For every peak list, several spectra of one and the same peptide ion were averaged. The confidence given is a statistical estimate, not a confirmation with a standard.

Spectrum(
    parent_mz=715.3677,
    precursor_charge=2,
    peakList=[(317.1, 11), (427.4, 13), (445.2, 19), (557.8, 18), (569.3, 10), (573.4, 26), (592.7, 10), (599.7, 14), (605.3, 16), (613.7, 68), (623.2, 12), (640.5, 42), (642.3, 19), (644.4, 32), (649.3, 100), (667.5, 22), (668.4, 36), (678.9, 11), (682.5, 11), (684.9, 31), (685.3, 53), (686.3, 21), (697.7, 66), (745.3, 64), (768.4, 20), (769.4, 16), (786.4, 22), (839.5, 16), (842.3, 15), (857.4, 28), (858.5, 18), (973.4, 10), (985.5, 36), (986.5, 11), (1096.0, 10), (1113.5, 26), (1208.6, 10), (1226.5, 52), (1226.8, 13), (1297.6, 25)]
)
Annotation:
- y3, 317.1
- y4, 445.2
- y5, 573.4
- y6, 644.4
- y7, 745.3
- y9, 973.4
- b7, 685.3
- b8, 786.4
- b9, 857.4
- b10, 985.5
- b11, 1113.5
- b12, 1226.5
- b13, 1297.6
- b8-H2O, 768.4
- b12-H2O, 1208.6
- b7+i, 686.3
- b10+i, 986.5
Assignment: IANGTDLTAQQIAN [firm]
PTMs: none; Intensity explained: 44%; Bonds covered: 8 of 13; Protein match: Pyruvate/proton symporter BtsT (btsT, P39396); Location: 640-653; Residues the ladder does not order: I1-T5, D6-L7

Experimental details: Sampled organism(s): Escherichia coli. The peptide ions were fragmented by CID. Expect fragment mass errors of up to 0.5 m/z.